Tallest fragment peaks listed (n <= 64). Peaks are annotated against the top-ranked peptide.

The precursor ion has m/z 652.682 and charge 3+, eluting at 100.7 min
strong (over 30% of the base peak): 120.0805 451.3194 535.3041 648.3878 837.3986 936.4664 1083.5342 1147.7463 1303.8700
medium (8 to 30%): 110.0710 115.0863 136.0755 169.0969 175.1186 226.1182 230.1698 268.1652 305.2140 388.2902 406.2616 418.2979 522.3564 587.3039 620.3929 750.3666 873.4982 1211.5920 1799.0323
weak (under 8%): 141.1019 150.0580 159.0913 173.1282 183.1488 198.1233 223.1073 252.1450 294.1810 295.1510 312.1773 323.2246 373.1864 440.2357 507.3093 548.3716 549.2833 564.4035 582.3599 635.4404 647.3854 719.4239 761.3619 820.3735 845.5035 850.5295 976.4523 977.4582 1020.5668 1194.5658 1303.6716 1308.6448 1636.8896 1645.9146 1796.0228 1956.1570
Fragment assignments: imm H at 110.0710, imm F at 120.0805, imm Y at 136.0755, y1 at 175.1186, int. PQ-CO at 198.1233, int. PQ at 226.1182, y2-NH3 at 295.1510, tag ion at 305.2140, y2 at 312.1773, int. PQF at 373.1864, b1 at 406.2616, y3 at 440.2357, a2 at 507.3093, b2 at 535.3041, y4 at 587.3039, a3 at 620.3929, b3 at 648.3878, y5 at 750.3666, y6-NH3 at 820.3735, y6 at 837.3986, a5 at 845.5035, b5 at 873.4982, y7 at 936.4664, b6 at 1020.5668, y8 at 1083.5342, y9-NH3 at 1194.5658, y9 at 1211.5920, y10 at 1308.6448
Proposed peptide: [TMTpro]-TELPQFVSYFQHR 99%
PTMs: a TMTpro tag on the N-terminus
Molecular formula: C85[13C]7H135N21[15N]2O24
Cleavages seen: 12 of 12
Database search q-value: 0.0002
Measured neutral mass: 1955.024 Da

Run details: Organism(s): Mus musculus. Sample conditions: material: chondrocytes; extract: total protein (unenriched); fraction: 01. enzyme=trypsin. MS instrument: Orbitrap Fusion Lumos.